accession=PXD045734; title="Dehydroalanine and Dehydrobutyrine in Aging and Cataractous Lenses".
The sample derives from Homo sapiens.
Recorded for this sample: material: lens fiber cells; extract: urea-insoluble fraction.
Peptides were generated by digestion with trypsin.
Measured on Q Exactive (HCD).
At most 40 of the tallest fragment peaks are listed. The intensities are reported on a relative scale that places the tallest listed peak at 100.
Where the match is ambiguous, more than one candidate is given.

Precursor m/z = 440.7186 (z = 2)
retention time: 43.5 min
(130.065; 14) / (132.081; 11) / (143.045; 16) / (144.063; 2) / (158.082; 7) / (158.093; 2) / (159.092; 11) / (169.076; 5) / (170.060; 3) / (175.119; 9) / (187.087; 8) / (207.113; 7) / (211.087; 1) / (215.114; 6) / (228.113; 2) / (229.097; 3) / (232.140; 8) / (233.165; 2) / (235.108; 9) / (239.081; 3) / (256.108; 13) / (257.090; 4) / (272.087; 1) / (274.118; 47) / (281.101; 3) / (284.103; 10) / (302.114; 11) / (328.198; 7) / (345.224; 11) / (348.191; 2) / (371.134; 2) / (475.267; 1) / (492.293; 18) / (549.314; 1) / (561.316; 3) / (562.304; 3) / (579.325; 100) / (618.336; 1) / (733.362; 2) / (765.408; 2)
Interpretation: DWSFLGR (0.99)
Formula: C41H57N11O11
Theoretical neutral mass: 879.4239 Da
Matched intensity: 72%
Source protein: Gap junction alpha-3 protein (GJA3, Q9Y6H8)
Taxon: Homo sapiens
Measured neutral mass: 879.423 Da
Specificity: one end was not made by the enzyme
Order not shown by the fragments: none
Annotated peaks:
(130.065; 14) unassigned / (132.081; 11) unassigned / (143.045; 16) unassigned / (144.063; 2) unassigned / (158.082; 7) unassigned / (158.093; 2) y1-NH3 / (159.092; 11) W immonium / (169.076; 5) unassigned / (170.060; 3) unassigned / (175.119; 9) y1 / (187.087; 8) unassigned / (207.113; 7) int SF-CO / (211.087; 1) unassigned / (215.114; 6) y2-NH3 / (228.113; 2) unassigned / (229.097; 3) unassigned / (232.140; 8) y2 / (233.165; 2) unassigned / (235.108; 9) int SF / (239.081; 3) unassigned / (256.108; 13) unassigned / (257.090; 4) unassigned / (272.087; 1) unassigned / (274.118; 47) a2 / (281.101; 3) unassigned / (284.103; 10) b2-H2O / (302.114; 11) b2 / (328.198; 7) y3-NH3 / (345.224; 11) y3 / (348.191; 2) int SFL / (371.134; 2) b3-H2O / (475.267; 1) y4-NH3 / (492.293; 18) y4 / (549.314; 1) unassigned / (561.316; 3) y5-H2O / (562.304; 3) y5-NH3 / (579.325; 100) y5 / (618.336; 1) unassigned / (733.362; 2) unassigned / (765.408; 2) y6